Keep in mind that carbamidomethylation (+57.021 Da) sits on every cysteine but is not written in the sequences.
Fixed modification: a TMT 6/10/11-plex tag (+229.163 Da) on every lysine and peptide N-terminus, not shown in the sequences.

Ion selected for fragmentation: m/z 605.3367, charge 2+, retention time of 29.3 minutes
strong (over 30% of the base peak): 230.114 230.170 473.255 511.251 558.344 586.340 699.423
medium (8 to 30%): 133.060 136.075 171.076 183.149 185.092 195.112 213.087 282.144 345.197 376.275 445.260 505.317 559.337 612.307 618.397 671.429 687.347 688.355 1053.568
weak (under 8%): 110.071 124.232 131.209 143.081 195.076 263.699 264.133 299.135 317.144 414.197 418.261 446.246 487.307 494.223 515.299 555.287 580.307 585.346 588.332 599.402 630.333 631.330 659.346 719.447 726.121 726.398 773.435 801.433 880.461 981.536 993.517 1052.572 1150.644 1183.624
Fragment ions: y1 +N at 133.060; y2 +P at 230.114; y3 +S at 317.144; y4 +P at 414.197; y5 +P at 511.251; b1 +D at 345.197; b2 +Q at 473.255; b3 +L at 586.340; b4 +L at 699.423; y2-NH3 at 213.087; y3-H2O at 299.135; y5-NH3 at 494.223; a2 at 445.260; a3 at 558.344; a4 at 671.429; int PS at 185.092; int PP at 195.112; int PPS-H2O at 264.133; int PPS at 282.144; intact tag at 230.170
Sequence: DQLLPPSPN [0.99]
Error: -1.3 ppm
Share of listed intensity explained: 72%
Cleavages seen: 8 of 8
Protein match: Collagen alpha-1(VI) chain (COL6A1, P12109)
Protein positions: 712-720
Species: Homo sapiens
Specificity: one end was not made by the enzyme
Order not shown by the fragments: none

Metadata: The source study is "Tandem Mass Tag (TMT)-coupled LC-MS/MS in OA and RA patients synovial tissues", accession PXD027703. Sample source (organism): Homo sapiens. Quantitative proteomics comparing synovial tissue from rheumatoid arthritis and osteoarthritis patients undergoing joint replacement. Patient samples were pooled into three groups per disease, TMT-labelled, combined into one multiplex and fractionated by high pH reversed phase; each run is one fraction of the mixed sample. Experimental condition: run type: fraction series; material: synovial tissue; mixed groups: rheumatoid arthritis pools and osteoarthritis pools; extract: high pH reversed-phase peptide fraction. The enzyme used for digestion was trypsin. The instrument was Q Exactive, and the fragmentation method was HCD.